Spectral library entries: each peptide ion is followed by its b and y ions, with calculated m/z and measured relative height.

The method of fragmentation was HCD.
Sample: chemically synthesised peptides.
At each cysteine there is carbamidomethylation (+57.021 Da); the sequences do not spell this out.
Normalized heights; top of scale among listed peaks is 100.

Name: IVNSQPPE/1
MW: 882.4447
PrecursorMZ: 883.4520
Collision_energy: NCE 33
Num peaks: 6
213.160 6 b2
245.113 30 y2
327.203 6 b3
342.166 100 y3
414.235 3 b4
542.293 1 b5

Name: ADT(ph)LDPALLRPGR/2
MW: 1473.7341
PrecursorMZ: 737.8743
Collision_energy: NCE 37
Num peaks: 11
175.119 3 y1
329.193 7 y3
440.280 100 y8++
485.294 1 y4
497.793 2 y9++
554.335 3 y10++
598.378 1 y5
711.462 1 y6
782.500 1 y7
879.552 7 y8
994.579 1 y9

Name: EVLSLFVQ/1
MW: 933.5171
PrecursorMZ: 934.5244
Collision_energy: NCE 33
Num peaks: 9
147.076 85 y1
229.118 67 b2
246.145 69 y2
342.202 50 b3
393.213 100 y3
429.234 81 b4
506.297 41 y4
542.318 41 b5
689.387 39 b6

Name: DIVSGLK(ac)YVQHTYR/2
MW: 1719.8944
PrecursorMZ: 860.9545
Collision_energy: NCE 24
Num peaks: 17
229.118 35 b2
328.187 15 b3
338.182 10 y2
439.230 12 y3
576.289 14 y4
653.849 29 y10++
697.365 100 y11++
704.347 38 y5
746.899 71 y12++
755.430 13 b7
803.416 61 y6
918.493 48 b8
966.479 57 y7
1136.585 46 y8
1249.669 12 y9
1306.690 11 y10
1393.722 41 y11

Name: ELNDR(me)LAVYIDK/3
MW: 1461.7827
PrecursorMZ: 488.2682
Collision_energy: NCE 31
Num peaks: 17
147.113 33 y1
243.134 7 b2
262.140 100 y2
269.647 9 y4++
319.181 4 y5++
375.224 53 y3
496.300 15 y8++
538.287 100 y4
553.814 35 y9++
610.835 98 y10++
637.356 55 y5
667.377 13 y11++
708.393 27 y6
755.405 1 b6
821.477 4 y7
826.442 5 b7
925.510 2 b8

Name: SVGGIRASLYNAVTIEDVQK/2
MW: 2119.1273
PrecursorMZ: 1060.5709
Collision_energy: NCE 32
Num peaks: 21
147.113 18 y1
275.171 65 y2
374.240 54 y3
489.267 64 y4
559.801 16 b11++
570.336 12 b6
595.320 68 b12++
618.309 66 y5
644.854 14 b13++
695.378 56 b14++
731.393 16 y6
832.441 74 y7
841.489 23 b9
967.521 16 y18++
1004.552 17 b10
1118.595 45 b11
1189.632 46 b12
1288.701 100 b13
1389.749 41 b14
1502.833 41 b15
1746.902 17 b17

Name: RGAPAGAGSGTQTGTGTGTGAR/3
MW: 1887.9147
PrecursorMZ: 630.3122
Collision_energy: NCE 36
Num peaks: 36
175.119 16 y1
191.614 1 b4++
227.132 1 b5++
246.156 2 y2
255.643 6 b6++
285.167 16 b3
291.161 22 b7++
303.178 12 y3
319.672 14 b8++
363.188 6 b9++
382.220 1 b4
391.699 2 b10++
404.225 8 y4
442.223 17 b11++
453.257 20 b5
461.247 37 y5
506.252 3 b12++
510.278 54 b6
556.776 6 b13++
562.294 29 y6
581.315 53 b7
619.316 79 y7
638.337 57 b8
720.363 38 y8
725.369 37 b9
777.385 100 y9
782.390 52 b10
838.403 5 y20++
878.433 76 y10
883.438 31 b11
1006.491 16 y11
1011.497 17 b12
1107.539 2 y12
1112.544 2 b13
1164.560 3 y13
1169.566 2 b14

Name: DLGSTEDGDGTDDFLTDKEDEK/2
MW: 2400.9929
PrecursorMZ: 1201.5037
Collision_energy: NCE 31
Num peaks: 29
147.113 15 y1
229.118 41 b2
276.155 56 y2
286.140 42 b3
373.172 31 b4
391.182 41 y3
520.225 42 y4
603.262 14 b6
648.320 80 y5
718.289 26 b7
763.347 53 y6
842.863 26 y15++
864.395 100 y7
890.337 22 b9
900.376 16 y16++
964.898 11 y17++
977.479 39 y8
1015.421 20 y18++
1058.938 11 y19++
1087.448 42 y20++
1124.547 63 y9
1143.990 13 y21++
1239.574 46 y10
1354.601 29 y11
1455.649 9 y12
1512.670 68 y13
1627.697 12 y14
1684.718 30 y15
1799.745 15 y16

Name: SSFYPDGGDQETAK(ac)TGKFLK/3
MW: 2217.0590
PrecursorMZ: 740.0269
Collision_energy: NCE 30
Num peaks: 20
147.113 4 y1
175.071 4 b2
260.197 4 y2
322.140 17 b3
407.265 6 y3
485.203 3 b4
592.382 5 y5
646.864 2 y11++
693.429 8 y6
732.888 1 y13++
761.399 16 y14++
818.912 10 y15++
863.535 5 y7
867.439 100 y16++
934.572 5 y8
948.971 14 y17++
1022.505 1 y18++
1035.620 7 y9
1164.662 3 y10
1292.721 3 y11

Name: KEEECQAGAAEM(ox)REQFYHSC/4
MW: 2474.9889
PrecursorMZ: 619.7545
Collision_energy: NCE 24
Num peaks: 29
179.048 7 y1
266.081 1 y2
338.634 6 b5++
387.187 3 b3
402.663 14 b6++
421.169 1 y6++
438.182 16 b7++
466.693 5 b8++
491.868 9 y11+++
502.211 5 b9++
515.547 4 y12+++
516.230 7 b4
534.554 7 y13+++
537.730 1 b10++
558.233 6 y14+++
600.919 2 y15+++
637.258 6 y9++
676.261 9 b5
701.779 15 y10++
713.271 2 y5
737.298 35 y11++
772.816 19 y12++
801.327 100 y13++
804.319 17 b6
836.846 34 y14++
875.356 6 b7
900.875 3 y15++
932.378 6 b8
1003.415 2 b9

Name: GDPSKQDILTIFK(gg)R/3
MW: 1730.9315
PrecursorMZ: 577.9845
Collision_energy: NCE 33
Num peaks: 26
173.056 9 b2
175.119 10 y1
282.666 2 y3++
339.208 5 y4++
364.664 2 b7++
389.732 2 y5++
417.257 14 y2
421.206 6 b8++
477.748 3 b9++
485.235 1 b5
528.272 4 b10++
564.325 76 y3
613.294 3 b6
677.409 48 y4
688.406 2 y10++
728.321 28 b7
731.922 4 y11++
778.457 100 y5
780.449 14 y12++
841.405 34 b8
891.541 25 y6
954.489 7 b9
1004.625 2 y7
1055.537 4 b10
1119.652 3 y8
1247.711 2 y9

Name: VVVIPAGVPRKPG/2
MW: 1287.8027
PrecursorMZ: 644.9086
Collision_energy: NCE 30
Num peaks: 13
173.092 2 y2
199.144 26 b2
298.213 71 b3
411.297 9 b4
439.764 39 y9++
496.306 11 y10++
545.840 4 y11++
554.341 6 y5
710.431 4 y7
781.468 4 y8
878.521 100 y9
991.605 5 y10
1090.673 4 y11